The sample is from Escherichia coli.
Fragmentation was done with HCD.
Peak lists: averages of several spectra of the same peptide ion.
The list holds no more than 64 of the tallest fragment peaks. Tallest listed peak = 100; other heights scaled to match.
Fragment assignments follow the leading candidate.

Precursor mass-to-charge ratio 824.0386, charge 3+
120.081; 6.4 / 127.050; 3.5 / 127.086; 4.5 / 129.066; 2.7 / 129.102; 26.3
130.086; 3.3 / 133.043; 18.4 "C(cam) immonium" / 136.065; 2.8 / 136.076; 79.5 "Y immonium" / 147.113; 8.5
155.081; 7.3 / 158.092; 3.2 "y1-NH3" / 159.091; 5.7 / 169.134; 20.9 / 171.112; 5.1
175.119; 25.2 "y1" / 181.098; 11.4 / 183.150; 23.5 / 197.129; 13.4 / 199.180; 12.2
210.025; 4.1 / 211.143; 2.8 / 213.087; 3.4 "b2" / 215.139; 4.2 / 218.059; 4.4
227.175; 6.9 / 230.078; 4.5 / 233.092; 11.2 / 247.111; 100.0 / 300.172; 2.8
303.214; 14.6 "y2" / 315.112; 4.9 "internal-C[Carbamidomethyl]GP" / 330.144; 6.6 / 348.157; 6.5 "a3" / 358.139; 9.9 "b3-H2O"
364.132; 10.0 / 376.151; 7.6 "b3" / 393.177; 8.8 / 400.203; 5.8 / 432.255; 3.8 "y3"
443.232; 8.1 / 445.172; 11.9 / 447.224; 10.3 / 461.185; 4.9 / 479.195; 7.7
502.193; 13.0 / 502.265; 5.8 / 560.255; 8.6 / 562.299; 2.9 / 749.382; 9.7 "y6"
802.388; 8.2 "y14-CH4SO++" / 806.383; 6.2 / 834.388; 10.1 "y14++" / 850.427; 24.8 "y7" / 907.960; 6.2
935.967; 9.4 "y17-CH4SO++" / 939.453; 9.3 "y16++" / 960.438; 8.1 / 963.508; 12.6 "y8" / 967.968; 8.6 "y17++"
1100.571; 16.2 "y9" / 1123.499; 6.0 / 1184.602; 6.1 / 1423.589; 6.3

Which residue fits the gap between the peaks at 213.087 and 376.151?
A gap of 163.064 fits tyrosine (Y), residue mass 163.063.

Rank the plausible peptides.
Q[Gln->pyro-Glu]TYC[Carbamidomethyl]GPIGAEYM[Oxidation]HITSTEEKR, 0.99

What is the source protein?
2-oxoglutarate dehydrogenase E1 component (sucA, P0AFG3), residues 162 to 182.

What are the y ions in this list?
y1, y2, y3, y6, y7, y8, y9, y14, y16 and y17.

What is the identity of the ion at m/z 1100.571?
The m/z 1100.571 peak is y9, meaning the last 9 residues (HITSTEEKR), charge 1+.

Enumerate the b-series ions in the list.
b2 and b3.